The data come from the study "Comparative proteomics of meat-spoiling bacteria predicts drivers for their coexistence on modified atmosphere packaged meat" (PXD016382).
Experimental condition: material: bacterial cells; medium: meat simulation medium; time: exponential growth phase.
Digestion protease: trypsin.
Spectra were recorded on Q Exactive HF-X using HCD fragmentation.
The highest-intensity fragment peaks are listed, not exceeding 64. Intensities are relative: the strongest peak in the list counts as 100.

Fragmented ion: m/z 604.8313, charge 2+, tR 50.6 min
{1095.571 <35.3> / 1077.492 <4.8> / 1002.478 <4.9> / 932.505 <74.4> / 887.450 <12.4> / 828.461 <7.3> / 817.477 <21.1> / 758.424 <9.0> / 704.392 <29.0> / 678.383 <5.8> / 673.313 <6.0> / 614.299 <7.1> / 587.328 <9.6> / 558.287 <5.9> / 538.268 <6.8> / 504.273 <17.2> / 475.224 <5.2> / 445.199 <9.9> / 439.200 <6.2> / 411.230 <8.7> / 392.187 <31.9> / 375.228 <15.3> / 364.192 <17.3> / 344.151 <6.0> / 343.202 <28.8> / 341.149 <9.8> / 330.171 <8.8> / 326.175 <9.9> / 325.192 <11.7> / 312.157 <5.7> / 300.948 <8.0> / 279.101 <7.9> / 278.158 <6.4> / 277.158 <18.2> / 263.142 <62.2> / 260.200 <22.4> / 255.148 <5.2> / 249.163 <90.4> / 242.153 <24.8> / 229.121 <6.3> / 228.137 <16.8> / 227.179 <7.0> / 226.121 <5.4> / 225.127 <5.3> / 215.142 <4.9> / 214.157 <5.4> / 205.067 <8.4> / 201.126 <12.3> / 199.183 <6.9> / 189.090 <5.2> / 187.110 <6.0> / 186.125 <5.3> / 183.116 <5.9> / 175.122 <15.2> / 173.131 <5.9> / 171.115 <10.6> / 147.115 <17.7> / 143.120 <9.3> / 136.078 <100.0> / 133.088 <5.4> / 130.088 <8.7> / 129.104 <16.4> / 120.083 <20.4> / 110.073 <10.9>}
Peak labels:
147.115	y1
260.200	y2
375.228	y3
504.273	y4
704.392	y6
817.477	y7
932.505	y8
1095.571	y9
277.158	b2
392.187	b3
129.104	y1-H2O
130.088	y1-NH3
249.163	a2
364.192	a3
173.131	int TV-CO
183.116	int TV-H2O
201.126	int TV
215.142	int LT
229.121	int DL
279.101	int YD
312.157	int DLT-H2O
330.171	int DLT
344.151	int VED
445.199	int TVED
136.078	immonium Y
Top candidate: IYDLTVEDLK
Assignment confidence: 99%
Calculated monoisotopic mass: 1207.6336 Da
Precursor error: +11.9 ppm
Bond coverage: 8 of 9
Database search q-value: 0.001
Probable second peptide in the scan: DVSHVYNFDIPQDPESYVHR/4 at m/z 605.04, with y1 175.122, b4 439.200, b5 538.268, y7 887.450, y8 1002.478